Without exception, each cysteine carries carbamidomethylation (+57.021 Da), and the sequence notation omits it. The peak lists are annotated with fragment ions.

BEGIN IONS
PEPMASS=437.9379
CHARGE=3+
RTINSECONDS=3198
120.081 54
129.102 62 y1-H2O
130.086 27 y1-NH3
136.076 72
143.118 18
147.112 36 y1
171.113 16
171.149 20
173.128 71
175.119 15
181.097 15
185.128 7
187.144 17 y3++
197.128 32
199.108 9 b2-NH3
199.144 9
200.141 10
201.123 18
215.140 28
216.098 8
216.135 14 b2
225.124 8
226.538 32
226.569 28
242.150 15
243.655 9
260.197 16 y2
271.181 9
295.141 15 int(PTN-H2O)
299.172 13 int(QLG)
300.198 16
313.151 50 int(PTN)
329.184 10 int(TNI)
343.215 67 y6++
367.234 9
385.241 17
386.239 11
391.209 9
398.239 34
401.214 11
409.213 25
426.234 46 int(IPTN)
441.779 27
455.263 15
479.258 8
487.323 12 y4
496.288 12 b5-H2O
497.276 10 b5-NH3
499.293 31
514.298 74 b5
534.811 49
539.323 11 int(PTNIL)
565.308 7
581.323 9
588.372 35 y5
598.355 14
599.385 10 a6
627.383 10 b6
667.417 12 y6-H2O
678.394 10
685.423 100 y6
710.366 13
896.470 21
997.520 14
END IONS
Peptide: SKQLGIPTNILK
ID confidence: highly likely
Matched intensity: 44%
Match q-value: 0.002
Protein: ABC-type nitrate/sulfonate/bicarbonate transport system, periplasmic component (Ferpe_0283, H9UA81)
Residues: 253-264
Species: Fervidobacterium pennivorans
Order not shown by the fragments: S1-K2, Q3-G5

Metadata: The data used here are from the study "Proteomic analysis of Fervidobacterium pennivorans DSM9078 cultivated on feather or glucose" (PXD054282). The sample material stems from Fervidobacterium pennivorans DSM 9078. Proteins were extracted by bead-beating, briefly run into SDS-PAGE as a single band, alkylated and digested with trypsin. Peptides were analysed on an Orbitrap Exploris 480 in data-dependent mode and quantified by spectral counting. Sample conditions: strain: DSM 9078; genome: CP003260. The protein sample was treated with trypsin for digestion. The mass spectrometer used for acquisition was Orbitrap Exploris 480.